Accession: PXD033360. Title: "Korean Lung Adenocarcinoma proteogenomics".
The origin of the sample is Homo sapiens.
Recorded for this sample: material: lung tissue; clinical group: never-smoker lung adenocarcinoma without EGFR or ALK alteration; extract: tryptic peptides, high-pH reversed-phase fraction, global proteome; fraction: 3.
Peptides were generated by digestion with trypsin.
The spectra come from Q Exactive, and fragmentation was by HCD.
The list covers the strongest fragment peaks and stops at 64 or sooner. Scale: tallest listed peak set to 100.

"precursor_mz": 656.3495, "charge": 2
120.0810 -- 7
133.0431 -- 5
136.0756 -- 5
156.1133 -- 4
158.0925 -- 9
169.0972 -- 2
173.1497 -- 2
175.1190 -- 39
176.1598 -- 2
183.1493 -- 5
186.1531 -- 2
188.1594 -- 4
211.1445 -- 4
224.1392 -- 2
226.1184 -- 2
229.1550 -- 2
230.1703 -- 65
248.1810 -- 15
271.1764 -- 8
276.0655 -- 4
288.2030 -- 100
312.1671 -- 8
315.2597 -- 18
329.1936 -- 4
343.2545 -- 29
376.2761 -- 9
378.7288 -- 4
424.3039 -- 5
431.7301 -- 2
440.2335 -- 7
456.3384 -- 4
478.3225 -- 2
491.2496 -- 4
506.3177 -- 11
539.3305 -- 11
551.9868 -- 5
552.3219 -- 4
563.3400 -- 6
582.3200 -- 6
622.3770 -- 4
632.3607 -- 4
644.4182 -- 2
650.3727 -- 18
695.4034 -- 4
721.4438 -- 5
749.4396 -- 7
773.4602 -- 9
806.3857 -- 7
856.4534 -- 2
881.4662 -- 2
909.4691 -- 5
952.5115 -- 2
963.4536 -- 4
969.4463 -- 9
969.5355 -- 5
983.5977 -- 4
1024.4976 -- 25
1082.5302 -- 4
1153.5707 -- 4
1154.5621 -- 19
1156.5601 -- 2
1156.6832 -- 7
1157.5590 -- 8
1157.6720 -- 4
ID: [TMT6plex]-LYGSVC[Carbamidomethyl]DLR
Certainty: 0.99
Mods: a TMT 6/10/11-plex tag on the N-terminus and carbamidomethylation on C6
Formula: C54[13C]4H95N14[15N]O17S
Monoisotopic mass: 1310.6856 Da
Intensity explained: 65%
Bond coverage: 8 of 8
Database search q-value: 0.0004
Protein match: Tandem C2 domains nuclear protein (TC2N, Q8N9U0)
Organism: Homo sapiens
Identified fragments:
* 133.0431 = Imm-C(cam)
* 136.0756 = Imm-Y
* 158.0925 = y1-NH3
* 175.1190 = y1
* 230.1703 = cleaved tag
* 271.1764 = y2-NH3
* 276.0655 = internal-C[Carbamidomethyl]D
* 288.2030 = y2
* 315.2597 = a1
* 343.2545 = b1
* 478.3225 = a2
* 506.3177 = b2
* 563.3400 = b3
* 622.3770 = a4
* 632.3607 = b4-H2O
* 650.3727 = b4
* 721.4438 = a5
* 749.4396 = b5
* 806.3857 = y7
* 909.4691 = b6
* 969.4463 = y8
* 1024.4976 = b7